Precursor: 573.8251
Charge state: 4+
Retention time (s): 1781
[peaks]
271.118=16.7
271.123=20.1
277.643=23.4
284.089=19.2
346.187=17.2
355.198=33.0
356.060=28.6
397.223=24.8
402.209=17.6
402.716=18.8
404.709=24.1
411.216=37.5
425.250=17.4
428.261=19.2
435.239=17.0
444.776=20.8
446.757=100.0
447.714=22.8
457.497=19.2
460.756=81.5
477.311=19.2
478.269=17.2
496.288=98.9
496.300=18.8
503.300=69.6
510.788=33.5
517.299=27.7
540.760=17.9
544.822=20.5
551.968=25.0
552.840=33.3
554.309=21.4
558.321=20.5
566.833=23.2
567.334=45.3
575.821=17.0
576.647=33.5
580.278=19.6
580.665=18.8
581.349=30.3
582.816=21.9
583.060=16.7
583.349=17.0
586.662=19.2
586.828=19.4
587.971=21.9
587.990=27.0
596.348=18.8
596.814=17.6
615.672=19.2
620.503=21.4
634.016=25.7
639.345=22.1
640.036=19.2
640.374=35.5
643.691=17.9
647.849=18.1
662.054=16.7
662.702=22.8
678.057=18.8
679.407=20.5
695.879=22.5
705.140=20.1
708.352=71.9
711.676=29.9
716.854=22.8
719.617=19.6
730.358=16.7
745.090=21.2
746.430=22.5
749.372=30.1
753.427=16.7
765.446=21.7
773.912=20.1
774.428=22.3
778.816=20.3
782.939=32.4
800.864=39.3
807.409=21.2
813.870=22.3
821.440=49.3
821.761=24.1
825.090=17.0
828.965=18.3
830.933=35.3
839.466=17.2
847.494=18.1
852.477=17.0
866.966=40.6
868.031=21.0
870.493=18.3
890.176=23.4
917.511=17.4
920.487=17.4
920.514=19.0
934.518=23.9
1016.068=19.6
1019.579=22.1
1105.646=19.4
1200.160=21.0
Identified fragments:
271.123: b2-NH3
397.223: b10(3+)
402.209: b6-H2O(2+)
411.216: b6(2+)
460.756: b7(2+)
558.321: b9-NH3(2+)
566.833: b9(2+)
586.828: b10-NH3(2+)
587.990: b17(3+)
695.879: b13(2+)
708.352: b5
746.430: y7
773.912: b15(2+)
821.440: b6
828.965: b16-H2O(2+)
920.514: b7
1019.579: b8
Leading candidate: MREYKLVVLGSGGVGKSALTVQ
Reliability: strong
Elemental formula: C101H174N28O30S
Calculated monoisotopic mass: 2291.2671 Da
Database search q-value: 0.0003
Precursor neutral mass: 2291.271 Da
Residues the ladder does not order: M1-K5, S11-G13, V14-G15, K16-S17, A18-Q22

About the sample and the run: The analysed material came from Mus musculus. The study builds a DIA-MS peptidomics workflow for mouse plasma, using organ-derived peptides to make empirical spectral libraries. Peptide extracts from plasma and eleven organs were acquired by DDA and DIA, used to build libraries, and then applied to plasma DIA data. Conditions of this sample: material: hippocampus; extract: endogenous peptide extract. Digestion: none; peptides measured without protease treatment. The mass spectrometer used for acquisition was timsTOF HT.